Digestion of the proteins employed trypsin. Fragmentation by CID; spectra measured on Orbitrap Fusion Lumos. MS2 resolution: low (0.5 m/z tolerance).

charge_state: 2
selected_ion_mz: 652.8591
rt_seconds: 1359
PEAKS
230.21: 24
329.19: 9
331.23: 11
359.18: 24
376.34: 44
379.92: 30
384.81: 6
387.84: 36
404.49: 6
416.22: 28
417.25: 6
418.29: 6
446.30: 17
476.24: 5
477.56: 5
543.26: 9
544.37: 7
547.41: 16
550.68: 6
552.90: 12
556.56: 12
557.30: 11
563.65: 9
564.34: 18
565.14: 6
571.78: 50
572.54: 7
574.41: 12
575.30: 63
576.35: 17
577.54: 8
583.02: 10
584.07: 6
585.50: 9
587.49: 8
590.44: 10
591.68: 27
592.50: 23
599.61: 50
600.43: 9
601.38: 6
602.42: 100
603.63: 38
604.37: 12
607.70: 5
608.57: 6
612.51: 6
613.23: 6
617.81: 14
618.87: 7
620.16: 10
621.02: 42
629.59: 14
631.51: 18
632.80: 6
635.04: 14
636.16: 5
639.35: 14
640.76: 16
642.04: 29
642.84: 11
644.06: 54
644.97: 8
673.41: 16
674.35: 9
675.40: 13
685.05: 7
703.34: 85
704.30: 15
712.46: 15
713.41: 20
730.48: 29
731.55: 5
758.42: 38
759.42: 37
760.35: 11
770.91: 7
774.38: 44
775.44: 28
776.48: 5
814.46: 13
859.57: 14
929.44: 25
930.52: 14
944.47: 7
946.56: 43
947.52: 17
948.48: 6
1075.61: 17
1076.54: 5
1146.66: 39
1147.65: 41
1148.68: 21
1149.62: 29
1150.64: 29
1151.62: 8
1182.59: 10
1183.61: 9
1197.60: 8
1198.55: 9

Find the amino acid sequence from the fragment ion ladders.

Precursor m/z 652.8591, charge 2+, neutral mass 1303.704 Da.

y ladder (C-terminus first), start = water + proton (19.018):
y1 376.34: +357.32 = K(+229.16)
y3 602.42: +226.08 = possibly E + P, or L/I + L/I
y4 730.48: +128.06 = Q
y5 859.57: +129.09 = E
y6 946.56: +86.99 = S
Spacing between the final y ion and MH+: 358.15 = E with the terminal +229.16

In the b series, reading runs from the N-terminus and begins at a proton (1.007):
b1 359.18: +358.17 = E with the terminal +229.16
b2 446.30: +87.12 = S
b3 575.30: +129.00 = E
b4 703.34: +128.04 = Q
b6 929.44: +226.10 = possibly E + P, or L/I + L/I
Difference between MH+ less water and the last b ion: 357.26 = K(+229.16)

These singly charged ions give only part of the sequence: [TMT6plex]-ESEQ[226.10]K[TMT6plex].

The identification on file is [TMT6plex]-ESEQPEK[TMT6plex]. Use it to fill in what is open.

- PE: calculated 226.095, observed 226.10
Peptide mass: 1303.703 Da (calculated).

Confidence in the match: 95%
Peak identities: {"602.42": "y3", "703.34": "b4", "575.30": "b3", "644.06": "p-H2O++", "376.34": "y1", "946.56": "y6", "730.48": "y4", "929.44": "b6", "359.18": "b1", "713.41": "y4-NH3", "947.52": "y6 isotope", "576.35": "b3 isotope", "446.30": "b2", "547.41": "a3", "712.46": "y4-H2O", "704.30": "b4 isotope", "930.52": "b6 isotope", "859.57": "y5", "675.40": "a4", "557.30": "b3-H2O", "331.23": "a1", "731.55": "y4 isotope"}